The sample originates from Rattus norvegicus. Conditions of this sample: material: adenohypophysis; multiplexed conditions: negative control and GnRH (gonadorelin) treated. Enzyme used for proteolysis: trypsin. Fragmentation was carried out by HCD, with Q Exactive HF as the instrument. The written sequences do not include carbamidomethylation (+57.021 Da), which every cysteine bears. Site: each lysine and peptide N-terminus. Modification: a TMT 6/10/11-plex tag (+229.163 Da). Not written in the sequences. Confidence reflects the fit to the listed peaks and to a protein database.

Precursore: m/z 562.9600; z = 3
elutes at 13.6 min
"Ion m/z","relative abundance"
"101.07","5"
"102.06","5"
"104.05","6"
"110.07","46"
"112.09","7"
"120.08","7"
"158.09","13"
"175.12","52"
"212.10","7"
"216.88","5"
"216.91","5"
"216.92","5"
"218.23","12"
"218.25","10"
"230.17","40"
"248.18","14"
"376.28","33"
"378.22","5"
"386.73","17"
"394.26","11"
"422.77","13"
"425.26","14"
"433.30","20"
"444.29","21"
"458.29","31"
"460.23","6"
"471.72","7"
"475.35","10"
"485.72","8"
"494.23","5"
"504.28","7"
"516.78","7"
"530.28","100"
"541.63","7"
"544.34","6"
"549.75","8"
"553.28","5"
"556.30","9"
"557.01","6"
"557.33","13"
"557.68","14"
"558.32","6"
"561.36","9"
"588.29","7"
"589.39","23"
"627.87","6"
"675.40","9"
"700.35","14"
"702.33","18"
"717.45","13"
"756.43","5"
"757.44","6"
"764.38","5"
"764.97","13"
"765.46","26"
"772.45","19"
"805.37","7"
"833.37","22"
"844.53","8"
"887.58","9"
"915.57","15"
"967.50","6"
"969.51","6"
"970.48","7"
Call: DDQNMHQNVK
Match probability: 99%
Also possible: nothing close
Monoisotopic mass: 1685.8561 Da; Bond coverage: 8 of 9; Protein match: Glycoprotein endo-alpha-1,2-mannosidase (Manea, Q5GF25)
Fragment assignments: [(101.07, "immonium Q"), (104.05, "immonium M"), (110.07, "immonium H"), (230.17, "whole tag"), (376.28, "y1"), (460.23, "b2"), (475.35, "y2"), (485.72, "b6 2+"), (549.75, "b7 2+"), (588.29, "b3"), (589.39, "y3"), (702.33, "b4"), (717.45, "y4"), (805.37, "a5"), (833.37, "b5")]